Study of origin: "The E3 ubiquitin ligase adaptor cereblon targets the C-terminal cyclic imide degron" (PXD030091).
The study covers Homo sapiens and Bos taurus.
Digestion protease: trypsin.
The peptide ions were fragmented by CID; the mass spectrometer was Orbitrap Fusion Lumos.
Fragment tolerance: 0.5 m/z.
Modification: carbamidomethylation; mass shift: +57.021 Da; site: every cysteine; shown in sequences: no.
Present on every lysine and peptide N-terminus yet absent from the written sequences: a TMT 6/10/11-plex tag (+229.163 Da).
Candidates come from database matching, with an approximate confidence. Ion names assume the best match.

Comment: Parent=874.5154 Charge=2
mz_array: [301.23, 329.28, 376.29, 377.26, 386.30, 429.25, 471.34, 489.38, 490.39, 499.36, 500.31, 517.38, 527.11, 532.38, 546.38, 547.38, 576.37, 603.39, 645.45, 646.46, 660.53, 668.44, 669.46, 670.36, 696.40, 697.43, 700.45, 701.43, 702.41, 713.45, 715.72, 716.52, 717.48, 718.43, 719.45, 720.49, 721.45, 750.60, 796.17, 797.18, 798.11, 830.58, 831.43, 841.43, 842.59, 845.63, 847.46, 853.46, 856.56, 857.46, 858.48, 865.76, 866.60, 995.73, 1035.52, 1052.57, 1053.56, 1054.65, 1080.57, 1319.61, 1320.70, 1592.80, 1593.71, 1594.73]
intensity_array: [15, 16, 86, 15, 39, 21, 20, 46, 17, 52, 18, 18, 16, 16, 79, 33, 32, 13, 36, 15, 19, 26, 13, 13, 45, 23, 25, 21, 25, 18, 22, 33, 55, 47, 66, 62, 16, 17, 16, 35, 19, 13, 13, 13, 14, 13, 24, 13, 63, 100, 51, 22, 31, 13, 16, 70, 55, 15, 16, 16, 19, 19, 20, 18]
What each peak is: y(1)+ = 376.29 | y(2)+ = 489.38 | y(3)+ = 576.37 | y(4)+ = 713.45 | y(5)+ = 841.43 | y(7)+ = 1052.57 | y(10)+ = 1319.61 | y(10)++ = 660.53 | b(1)+ = 301.23 | b(2)+ = 429.25 | b(5)+ = 696.40 | b(8)+ = 1035.52 | y(2)-H2O+ = 471.34 | a(5)+ = 668.44 | prec-H2O++ = 865.76 | y(1)+ isotope = 377.26 | y(2)+ isotope = 490.39 | b(5)+ isotope = 697.43 | y(7)+ isotope = 1053.56
ID: AQGPLPNQHSLK
Confidence in the match: almost certain, 99%
Modified residues: only the fixed ones
Molecular formula: C72[13C]8H132N20[15N]2O21
Error: +0.9 ppm
Intensity explained: 31%
Species: Homo sapiens
Precursor neutral mass: 1747.016 Da
Stretches of unproven order: G3-L5, P6-N7